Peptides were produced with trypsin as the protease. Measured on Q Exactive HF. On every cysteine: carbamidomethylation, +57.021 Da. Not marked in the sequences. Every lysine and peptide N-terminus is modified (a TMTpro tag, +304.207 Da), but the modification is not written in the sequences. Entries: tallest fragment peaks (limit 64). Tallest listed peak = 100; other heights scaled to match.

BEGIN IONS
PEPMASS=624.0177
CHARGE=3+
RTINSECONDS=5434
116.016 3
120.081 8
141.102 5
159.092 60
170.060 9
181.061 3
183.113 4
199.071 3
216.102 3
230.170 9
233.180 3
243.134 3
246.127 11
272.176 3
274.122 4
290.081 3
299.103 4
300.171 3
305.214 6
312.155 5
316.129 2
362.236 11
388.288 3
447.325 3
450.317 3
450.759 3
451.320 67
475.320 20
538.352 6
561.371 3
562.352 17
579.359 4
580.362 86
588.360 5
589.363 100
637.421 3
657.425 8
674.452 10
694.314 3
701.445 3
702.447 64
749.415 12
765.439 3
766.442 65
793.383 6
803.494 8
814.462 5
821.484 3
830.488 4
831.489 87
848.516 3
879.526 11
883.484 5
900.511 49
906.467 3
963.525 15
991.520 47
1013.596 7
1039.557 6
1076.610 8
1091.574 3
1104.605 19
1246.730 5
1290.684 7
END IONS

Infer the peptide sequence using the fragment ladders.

Neutral mass 1869.031 Da (precursor m/z 624.0177, 3+).

y ladder (C-terminus first), start = water + proton (19.018):
y1 451.320: +432.302 = K(+304.21)
y2 580.362: +129.042 = E
y3 766.442: +186.080 = W
y4 879.526: +113.084 = L/I
y5 1039.557: +160.031 = C(+57.02)
Spacing between the final y ion and MH+: 830.48 = a gap, left open

With a proton (1.007) as the starting point, the b ladder from the N-terminus reads:
b1 362.236: +361.229 = G with the terminal +304.21
b2 475.320: +113.084 = L/I
b3 589.363: +114.043 = N
b4 702.447: +113.084 = L/I
b5 831.489: +129.042 = E
b6 991.520: +160.031 = C(+57.02)
b7 1104.605: +113.085 = L/I
b8 1290.684: +186.079 = W
From the last b ion to the whole peptide (MH+, less water): 561.34 = a gap consistent with E + K(+304.21)

It matches GLNLECLWEK, which is 1869.032 Da by calculation. The mass differences alone cannot distinguish L from I.

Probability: 0.99
Ions assigned: 159.092 (W immonium), 243.134 (internal LE), 246.127 (internal CL-CO), 272.176 (internal LW-CO), 274.122 (internal CL), 290.081 (internal EC), 300.171 (internal LW), 305.214 (intact tag), 316.129 (internal WE), 362.236 (b(1)), 447.325 (a(2)), 451.320 (y(1)), 475.320 (b(2)), 561.371 (a(3)), 562.352 (y(2)-H2O), 580.362 (y(2)), 589.363 (b(3)), 674.452 (a(4)), 702.447 (b(4)), 749.415 (y(3)-NH3), 766.442 (y(3)), 803.494 (a(5)), 814.462 (b(5)-NH3), 831.489 (b(5)), 879.526 (y(4)), 963.525 (a(6)), 991.520 (b(6)), 1039.557 (y(5)), 1076.610 (a(7)), 1104.605 (b(7)), 1290.684 (b(8))